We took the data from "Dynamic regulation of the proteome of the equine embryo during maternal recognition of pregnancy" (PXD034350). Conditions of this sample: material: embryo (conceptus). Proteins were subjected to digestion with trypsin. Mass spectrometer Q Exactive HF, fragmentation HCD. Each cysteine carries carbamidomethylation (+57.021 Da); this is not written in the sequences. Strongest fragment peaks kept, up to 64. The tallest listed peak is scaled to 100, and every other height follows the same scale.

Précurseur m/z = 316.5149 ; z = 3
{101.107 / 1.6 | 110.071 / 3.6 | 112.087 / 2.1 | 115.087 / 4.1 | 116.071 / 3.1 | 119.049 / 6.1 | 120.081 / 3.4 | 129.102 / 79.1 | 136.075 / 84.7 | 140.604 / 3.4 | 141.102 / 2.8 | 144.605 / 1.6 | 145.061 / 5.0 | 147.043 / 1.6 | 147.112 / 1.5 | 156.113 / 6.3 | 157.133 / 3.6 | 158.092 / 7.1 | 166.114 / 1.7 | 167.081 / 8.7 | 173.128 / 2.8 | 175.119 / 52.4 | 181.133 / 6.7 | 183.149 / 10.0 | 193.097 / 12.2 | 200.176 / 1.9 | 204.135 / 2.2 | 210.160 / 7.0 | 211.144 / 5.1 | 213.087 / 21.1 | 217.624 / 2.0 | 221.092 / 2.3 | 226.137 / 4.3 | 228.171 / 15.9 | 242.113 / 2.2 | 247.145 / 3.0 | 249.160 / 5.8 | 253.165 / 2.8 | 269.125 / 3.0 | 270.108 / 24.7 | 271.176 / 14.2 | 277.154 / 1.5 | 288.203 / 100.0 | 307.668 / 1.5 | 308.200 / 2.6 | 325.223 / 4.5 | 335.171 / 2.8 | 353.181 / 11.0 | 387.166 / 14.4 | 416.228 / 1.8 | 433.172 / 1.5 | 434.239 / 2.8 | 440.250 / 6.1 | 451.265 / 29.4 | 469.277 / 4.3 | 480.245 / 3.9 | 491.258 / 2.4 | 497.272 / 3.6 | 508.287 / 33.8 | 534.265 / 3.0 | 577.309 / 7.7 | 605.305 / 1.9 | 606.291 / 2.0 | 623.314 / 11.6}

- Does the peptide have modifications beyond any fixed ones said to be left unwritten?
  Yes. Reportable: deamidation on N4.

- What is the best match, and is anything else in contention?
  KVPN(+0.98)GYLR
Assignment confidence: firm

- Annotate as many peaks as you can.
  y1 = 175.119, y2 = 288.203, y2(2+) = 144.605, y3 = 451.265, y3(2+) = 226.137, y4 = 508.287, y5 = 623.314, b2 = 228.171, b3 = 325.223, b4 = 440.250, b5 = 497.272, y1-NH3 = 158.092, y2-NH3 = 271.176, y3-NH3 = 434.239, y3-NH3(2+) = 217.624, y4-NH3 = 491.258, y5-NH3 = 606.291, b2-H2O = 210.160, b2-NH3 = 211.144, b3-NH3 = 308.200, b5-NH3 = 480.245, a1 = 101.107, a2 = 200.176, a5 = 469.277, int(GY-CO) = 193.097, int(PN(+0.98)) = 213.087, int(GY) = 221.092, int(YL-CO) = 249.160, int(PN(+0.98)G) = 270.108, int(YL) = 277.154, int(PN(+0.98)GY) = 433.172, Imm-R-NH3 = 112.087, Imm-Y = 136.075

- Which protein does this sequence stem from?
  Tartrate-resistant acid phosphatase type 5 (ACP5, F6WFF6), residues 273 to 280.

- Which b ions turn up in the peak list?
  b2, b3, b4 and b5.